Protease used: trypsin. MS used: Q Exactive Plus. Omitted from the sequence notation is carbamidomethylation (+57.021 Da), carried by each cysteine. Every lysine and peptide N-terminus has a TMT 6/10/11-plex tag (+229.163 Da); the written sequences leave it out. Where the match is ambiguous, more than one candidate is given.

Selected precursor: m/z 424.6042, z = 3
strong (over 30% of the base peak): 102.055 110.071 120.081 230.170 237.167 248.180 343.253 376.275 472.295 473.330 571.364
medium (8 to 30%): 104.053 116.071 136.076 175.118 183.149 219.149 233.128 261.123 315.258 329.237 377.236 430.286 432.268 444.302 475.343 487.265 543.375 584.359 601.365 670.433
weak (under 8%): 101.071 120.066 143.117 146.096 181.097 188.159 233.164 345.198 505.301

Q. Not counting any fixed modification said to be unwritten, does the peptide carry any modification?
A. No modifications to list.

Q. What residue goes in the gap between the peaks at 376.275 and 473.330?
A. Observed 97.055, residue mass 97.053, matched to proline (P).

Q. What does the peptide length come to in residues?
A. 7 residues long.

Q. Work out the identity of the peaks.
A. y1 +K 376.28; y2 +P 473.33; y2(2+) 237.17; b1 +L 343.25; b2 +E 472.30; b3 +V 571.36; b4 +V 670.43; y3-H2O 584.36; a1 315.26; a2 444.30; imm. E 102.06; cleaved tag 230.17

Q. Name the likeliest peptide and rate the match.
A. LEVVEPK
Probability: 0.99
Other possibilities: none in contention

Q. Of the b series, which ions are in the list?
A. b1, b2, b3 and b4.

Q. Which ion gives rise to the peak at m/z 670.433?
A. m/z 670.433 is labelled b4, which refers to the first 4 residues (LEVV), charge 1+.